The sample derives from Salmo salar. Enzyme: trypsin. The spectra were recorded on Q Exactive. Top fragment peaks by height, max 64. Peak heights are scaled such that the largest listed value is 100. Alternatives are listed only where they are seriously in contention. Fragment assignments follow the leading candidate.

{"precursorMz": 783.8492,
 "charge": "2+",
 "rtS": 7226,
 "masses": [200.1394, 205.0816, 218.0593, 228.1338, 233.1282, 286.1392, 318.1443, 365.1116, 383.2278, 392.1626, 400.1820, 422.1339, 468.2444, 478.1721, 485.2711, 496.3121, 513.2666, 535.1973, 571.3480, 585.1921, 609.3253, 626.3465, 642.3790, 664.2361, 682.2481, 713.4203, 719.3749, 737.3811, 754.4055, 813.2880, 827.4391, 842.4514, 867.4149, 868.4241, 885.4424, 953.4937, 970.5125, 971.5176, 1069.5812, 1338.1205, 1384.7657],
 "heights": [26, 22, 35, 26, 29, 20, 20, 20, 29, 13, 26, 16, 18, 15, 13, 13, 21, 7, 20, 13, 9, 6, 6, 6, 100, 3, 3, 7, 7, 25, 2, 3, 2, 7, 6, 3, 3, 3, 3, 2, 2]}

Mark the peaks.
200.1394 = a2, 205.0816 = y2, 218.0593 = internal GC[Carbamidomethyl], 228.1338 = b2, 286.1392 = internal LDG, 318.1443 = internal PYG, 365.1116 = y3, 392.1626 = internal MPY, 400.1820 = b4, 422.1339 = y4, 478.1721 = internal PYGC[Carbamidomethyl], 485.2711 = a5, 513.2666 = b5, 535.1973 = internal PYGC[Carbamidomethyl]G, 585.1921 = y5, 609.3253 = b6-NH3, 626.3465 = b6, 664.2361 = y6-H2O, 682.2481 = y6, 737.3811 = b7-NH3, 754.4055 = b7, 813.2880 = y7, 868.4241 = b8-NH3, 885.4424 = b8

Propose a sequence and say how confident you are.
- NLDGLLQMPYGC[Carbamidomethyl]GE: 0.99

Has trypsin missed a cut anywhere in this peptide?
No.

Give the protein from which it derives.
Alpha-2-macroglobulin (LOC106612537, A0ABM3FAY5), residues 986 to 999 (other genes whose proteins hold it: 6).

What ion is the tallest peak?
Ion: y6. m/z: 682.2481. Corresponds to the last 6 residues (PYGCGE), charge 1+.

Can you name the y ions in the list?
y2, y3, y4, y5, y6 and y7.